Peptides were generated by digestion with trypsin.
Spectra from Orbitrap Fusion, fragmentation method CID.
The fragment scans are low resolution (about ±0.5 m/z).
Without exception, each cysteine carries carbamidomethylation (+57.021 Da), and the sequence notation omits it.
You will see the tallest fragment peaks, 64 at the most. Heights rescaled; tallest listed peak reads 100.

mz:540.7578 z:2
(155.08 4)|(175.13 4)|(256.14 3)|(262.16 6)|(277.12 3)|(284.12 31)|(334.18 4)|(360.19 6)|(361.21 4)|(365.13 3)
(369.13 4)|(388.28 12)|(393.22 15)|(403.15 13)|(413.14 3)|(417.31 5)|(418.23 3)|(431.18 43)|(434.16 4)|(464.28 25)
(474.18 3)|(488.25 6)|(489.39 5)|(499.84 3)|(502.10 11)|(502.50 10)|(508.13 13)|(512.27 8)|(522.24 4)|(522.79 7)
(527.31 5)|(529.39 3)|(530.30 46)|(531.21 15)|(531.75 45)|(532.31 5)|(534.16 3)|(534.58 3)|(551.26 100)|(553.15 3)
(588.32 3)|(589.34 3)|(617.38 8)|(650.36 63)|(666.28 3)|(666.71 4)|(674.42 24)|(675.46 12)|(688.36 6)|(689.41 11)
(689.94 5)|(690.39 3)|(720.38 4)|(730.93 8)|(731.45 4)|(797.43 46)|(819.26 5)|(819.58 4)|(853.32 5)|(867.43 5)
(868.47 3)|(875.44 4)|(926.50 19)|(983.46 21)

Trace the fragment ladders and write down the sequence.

The precursor has m/z 540.7578 and charge 2+, which gives a neutral mass of 1079.501 Da.

Here is the y series, read from the C-terminus and starting from water plus a proton (19.018):
y1 175.13: +156.11 = R
y2 262.16: +87.03 = S
y3 393.22: +131.06 = M
y4 464.28: +71.06 = A
y5 551.26: +86.98 = S
y6 650.36: +99.10 = V
y7 797.43: +147.07 = F
y8 926.50: +129.07 = E
y9 983.46: +56.96 = G
Step from the last y ion to MH+: 97.05 = P

With a proton (1.007) as the starting point, the b ladder from the N-terminus reads:
b2 155.08: +154.07 = a gap that fits G + P (order open)
b3 284.12: +129.04 = E
b4 431.18: +147.06 = F
b5 530.30: +99.12 = V
b6 617.38: +87.08 = S
b7 688.36: +70.98 = A
Step from the final b ion to the whole peptide (MH+ - H2O): 374.14 = a gap (residues unknown)

The match is the peptide PGEFVSAMSR. Its calculated mass is 1079.507 Da.

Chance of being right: 99%
Annotated peaks:
b2 155.08
y1 175.13
a3 256.14
y2 262.16
b3 284.12
y3 393.22
a4 403.15
b4-H2O 413.14
b4 431.18
y4 464.28
b5-H2O 512.27
b5 530.30
b5 isotope 531.21
parent-H2O^2+ 531.75
y5-NH3 534.16
y5 551.26
a6 589.34
b6 617.38
y6 650.36
b7 688.36
y7 797.43
y8 926.50
y9 983.46